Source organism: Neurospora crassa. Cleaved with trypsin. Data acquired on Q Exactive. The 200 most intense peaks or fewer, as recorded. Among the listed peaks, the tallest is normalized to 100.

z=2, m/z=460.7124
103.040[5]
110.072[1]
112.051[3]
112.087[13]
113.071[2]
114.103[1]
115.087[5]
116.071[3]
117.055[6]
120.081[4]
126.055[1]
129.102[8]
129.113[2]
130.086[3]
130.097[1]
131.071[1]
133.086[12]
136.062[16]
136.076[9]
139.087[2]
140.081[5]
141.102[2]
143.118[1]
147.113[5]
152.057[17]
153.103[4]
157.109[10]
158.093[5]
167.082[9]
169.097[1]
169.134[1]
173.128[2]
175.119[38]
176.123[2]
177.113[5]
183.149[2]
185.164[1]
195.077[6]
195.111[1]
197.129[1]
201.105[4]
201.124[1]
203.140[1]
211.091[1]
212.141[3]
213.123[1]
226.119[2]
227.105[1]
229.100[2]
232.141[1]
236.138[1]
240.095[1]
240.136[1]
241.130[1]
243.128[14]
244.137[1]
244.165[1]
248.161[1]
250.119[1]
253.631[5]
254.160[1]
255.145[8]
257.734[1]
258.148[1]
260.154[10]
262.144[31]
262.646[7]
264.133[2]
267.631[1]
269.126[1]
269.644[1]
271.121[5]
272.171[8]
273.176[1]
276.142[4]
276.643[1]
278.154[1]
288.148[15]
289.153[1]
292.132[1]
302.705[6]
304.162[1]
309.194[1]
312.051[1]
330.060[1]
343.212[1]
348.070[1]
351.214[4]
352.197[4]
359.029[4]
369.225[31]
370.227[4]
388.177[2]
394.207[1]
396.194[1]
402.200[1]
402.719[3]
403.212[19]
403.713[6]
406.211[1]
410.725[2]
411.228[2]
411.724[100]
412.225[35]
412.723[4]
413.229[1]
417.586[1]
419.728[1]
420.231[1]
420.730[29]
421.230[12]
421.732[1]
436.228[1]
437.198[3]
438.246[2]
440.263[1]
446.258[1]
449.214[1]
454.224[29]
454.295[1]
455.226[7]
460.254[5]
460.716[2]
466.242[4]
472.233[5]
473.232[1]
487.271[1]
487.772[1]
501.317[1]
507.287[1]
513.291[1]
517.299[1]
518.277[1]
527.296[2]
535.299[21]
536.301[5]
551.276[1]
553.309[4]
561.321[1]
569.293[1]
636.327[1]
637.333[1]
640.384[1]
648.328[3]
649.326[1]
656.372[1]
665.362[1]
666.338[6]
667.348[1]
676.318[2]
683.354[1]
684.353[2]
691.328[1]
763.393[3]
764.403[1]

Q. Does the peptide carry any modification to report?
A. Yes, the peptide bears phosphorylation on S4.

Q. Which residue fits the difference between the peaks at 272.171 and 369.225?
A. That is a gap of 97.054, so it matches proline (P) (residue mass 97.053).

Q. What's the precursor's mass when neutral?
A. 919.410 Da, the result of (m/z minus 1.00728) times 2.

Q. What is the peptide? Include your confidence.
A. RMPS(ph)PPR
Conf.: secure
Other candidates: none close

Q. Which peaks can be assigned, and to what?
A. 112.087 is Imm-R-NH3, 129.113 is a1, 157.109 is y1-H2O, 158.093 is y1-NH3, 175.119 is y1, 176.123 is y1 13C, 195.111 is int. PP, 201.105 is int. MP-CO, 229.100 is int. MP, 254.160 is y2-H2O, 255.145 is y2-NH3, 260.154 is a2, 271.121 is b2-NH3, 272.171 is y2, 273.176 is y2 13C, 276.142 is b5-H3PO4^2, 276.643 is b5-H3PO4^2 13C, 288.148 is b2, 289.153 is b2 13C, 351.214 is y3-H2O, 352.197 is y3-NH3, 369.225 is y3, 370.227 is y3 13C, 411.724 is precursor-H3PO4^2, 412.225 is precursor-H3PO4^2 13C, 412.723 is precursor-H3PO4^2 13C2, 438.246 is y4-H3PO4, 454.224 is b4-H3PO4, 455.226 is b4-H3PO4 13C, 535.299 is y5-H3PO4, 536.301 is y5-H3PO4 13C, 551.276 is b5-H3PO4, 648.328 is b6-H3PO4, 649.326 is b6-H3PO4 13C, 666.338 is y6-H3PO4

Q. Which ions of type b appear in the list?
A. b2.